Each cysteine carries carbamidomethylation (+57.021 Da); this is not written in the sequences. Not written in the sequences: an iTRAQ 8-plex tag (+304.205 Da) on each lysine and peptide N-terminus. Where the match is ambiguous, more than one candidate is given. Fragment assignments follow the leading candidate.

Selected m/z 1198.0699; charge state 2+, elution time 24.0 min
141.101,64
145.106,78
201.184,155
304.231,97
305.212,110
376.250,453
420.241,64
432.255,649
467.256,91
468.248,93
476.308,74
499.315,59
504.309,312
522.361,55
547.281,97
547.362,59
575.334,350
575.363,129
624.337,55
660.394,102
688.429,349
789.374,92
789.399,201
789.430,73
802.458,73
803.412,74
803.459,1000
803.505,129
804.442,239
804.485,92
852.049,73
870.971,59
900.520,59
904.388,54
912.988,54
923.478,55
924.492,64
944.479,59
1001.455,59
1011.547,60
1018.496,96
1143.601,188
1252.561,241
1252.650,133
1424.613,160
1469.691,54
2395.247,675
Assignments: 432.255 y4, 547.281 y5, 789.399 y7, 1018.496 y9, 1252.561 y11, 1424.613 y13, 376.250 b1, 504.309 b2, 575.334 b3, 688.429 b4, 803.459 b5, 900.520 b6, 1143.601 b9, 1001.455 y9-NH3, 1011.547 b8-NH3, 476.308 a2, 305.212 whole tag
Interpretation: AQAIDPAGDAYNDEIDASVR, confident, 99%
Modified residues: only the fixed ones; Theoretical neutral mass: 2394.1606 Da; Precursor mass error: -14.8 ppm; Explained intensity: 59%; Cleavages seen: 12 of 19; Measured neutral mass: 2394.125 Da; Residues the ladder does not order: G8-D9, A10-Y11, N12-D13, E14-I15, A17-R20

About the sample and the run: Sample from Arachis hypogaea. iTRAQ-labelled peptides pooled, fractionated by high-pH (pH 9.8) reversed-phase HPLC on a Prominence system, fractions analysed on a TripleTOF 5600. Recorded for this sample: run type: fraction series; material: shell; extract: high-pH reversed-phase peptide fraction; itraq channels: mixed treatment conditions. Protein cleavage by trypsin. MS/MS acquired on TripleTOF 5600.